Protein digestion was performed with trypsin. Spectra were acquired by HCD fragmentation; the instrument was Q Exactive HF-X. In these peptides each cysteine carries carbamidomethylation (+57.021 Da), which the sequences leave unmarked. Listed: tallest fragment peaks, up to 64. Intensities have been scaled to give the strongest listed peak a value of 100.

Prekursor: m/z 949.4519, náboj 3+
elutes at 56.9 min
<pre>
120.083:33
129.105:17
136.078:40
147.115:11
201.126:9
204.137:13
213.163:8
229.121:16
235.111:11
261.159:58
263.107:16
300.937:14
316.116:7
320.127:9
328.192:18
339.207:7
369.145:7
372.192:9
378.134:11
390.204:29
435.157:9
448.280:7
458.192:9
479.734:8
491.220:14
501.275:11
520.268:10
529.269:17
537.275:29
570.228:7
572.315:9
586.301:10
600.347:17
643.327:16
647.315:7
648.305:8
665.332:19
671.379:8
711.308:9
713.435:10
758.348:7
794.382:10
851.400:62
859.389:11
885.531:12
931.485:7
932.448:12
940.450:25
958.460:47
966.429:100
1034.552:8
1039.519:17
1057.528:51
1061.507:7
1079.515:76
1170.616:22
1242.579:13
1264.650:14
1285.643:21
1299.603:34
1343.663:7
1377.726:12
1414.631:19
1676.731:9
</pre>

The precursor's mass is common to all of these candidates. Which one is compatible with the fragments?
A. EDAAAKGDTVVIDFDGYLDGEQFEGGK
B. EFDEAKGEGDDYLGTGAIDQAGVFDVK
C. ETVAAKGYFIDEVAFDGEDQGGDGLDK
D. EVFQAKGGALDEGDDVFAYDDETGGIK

Select A (EDAAAKGDTVVIDFDGYLDGEQFEGGK).

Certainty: confident
Identified fragments:
120.083,immonium F
129.105,y(1)-H2O
136.078,immonium Y
147.115,y(1)
201.126,int TV
204.137,y(2)
213.163,int VI
229.121,int ID
235.111,int DF-CO
261.159,y(3)
263.107,int DF
316.116,b(3)
320.127,int FDG
328.192,int VID
369.145,b(4)-H2O
372.192,y(4)-H2O
378.134,int DFD
390.204,y(4)
435.157,int DFDG
458.192,b(5)
479.734,b(10)^2+
491.220,int IDFD
520.268,b(11)-H2O^2+
529.269,b(11)^2+
537.275,y(5)
643.327,b(13)^2+
648.305,y(6)-NH3
665.332,y(6)
758.348,b(8)
794.382,y(7)
851.400,y(8)
859.389,b(9)
932.448,b(18)-NH3^2+
940.450,b(10)-H2O
958.460,b(10)
966.429,y(9)
1039.519,b(11)-H2O
1057.528,b(11)
1061.507,y(10)-H2O
1079.515,y(10)
1170.616,b(12)
1242.579,y(11)
1285.643,b(13)
1299.603,y(12)
1414.631,y(13)
1676.731,y(15)